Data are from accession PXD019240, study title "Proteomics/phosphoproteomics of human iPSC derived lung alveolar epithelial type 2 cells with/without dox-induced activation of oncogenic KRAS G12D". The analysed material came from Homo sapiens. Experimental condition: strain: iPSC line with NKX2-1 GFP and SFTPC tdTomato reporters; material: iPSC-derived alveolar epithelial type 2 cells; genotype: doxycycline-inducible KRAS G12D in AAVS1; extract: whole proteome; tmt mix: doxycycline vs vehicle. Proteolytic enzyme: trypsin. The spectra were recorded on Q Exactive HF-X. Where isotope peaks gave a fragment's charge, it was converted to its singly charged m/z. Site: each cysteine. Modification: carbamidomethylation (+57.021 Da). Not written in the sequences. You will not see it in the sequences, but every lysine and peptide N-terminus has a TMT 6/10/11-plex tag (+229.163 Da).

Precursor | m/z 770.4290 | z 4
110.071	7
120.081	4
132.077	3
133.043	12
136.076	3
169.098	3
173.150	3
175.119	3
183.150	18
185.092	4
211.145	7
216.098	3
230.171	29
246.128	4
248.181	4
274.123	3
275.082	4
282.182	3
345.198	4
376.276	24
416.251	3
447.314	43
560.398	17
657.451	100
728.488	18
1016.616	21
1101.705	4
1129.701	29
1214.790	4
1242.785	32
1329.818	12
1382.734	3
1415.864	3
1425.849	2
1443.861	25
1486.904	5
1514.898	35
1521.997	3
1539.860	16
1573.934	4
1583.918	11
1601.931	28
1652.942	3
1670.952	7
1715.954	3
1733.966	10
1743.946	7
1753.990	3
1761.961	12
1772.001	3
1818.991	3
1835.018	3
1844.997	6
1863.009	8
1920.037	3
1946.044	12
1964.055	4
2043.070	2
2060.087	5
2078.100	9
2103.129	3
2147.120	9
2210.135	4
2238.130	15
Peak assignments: imm. C(cam) = 133.043, internal AP = 169.098, internal PL-CO = 183.150, internal PL = 211.145, internal TN = 216.098, whole tag = 230.171, internal CL-CO = 246.128, internal CL = 274.123, internal NC = 275.082, internal LAP = 282.182, b1 = 345.198, y1 = 376.276, y2 = 447.314, y3 = 560.398, y4 = 657.451, y5 = 728.488, b5 = 1016.616, a6 = 1101.705, b6 = 1129.701, a7 = 1214.790, b7 = 1242.785, b8 = 1329.818, a9 = 1415.864, b9-H2O = 1425.849, b9 = 1443.861, a10 = 1486.904, b10 = 1514.898, prec++ = 1539.860, a11 = 1573.934, b11-H2O = 1583.918, b11 = 1601.931, a12 = 1733.966, b12-H2O = 1743.946, b12 = 1761.961, a13 = 1835.018, b13-H2O = 1844.997, b13 = 1863.009, b14-H2O = 1946.044, b14 = 1964.055, b15-H2O = 2060.087, b15 = 2078.100, a16 = 2210.135, b16 = 2238.130
Shortlist:
* DNSLKIISNASCTTNCLAPLAK	99%
Chemical formula: C123[13C]12H231N32[15N]3O41S2
Theoretical neutral mass: 3077.6822 Da
Share of listed intensity explained: 89%
Source protein: Glyceraldehyde-3-phosphate dehydrogenase (GAPDH, P04406)
Residues: 141-162
Organism: Homo sapiens
Neutral mass: 3077.687 Da
Order taken from the database: N2-K5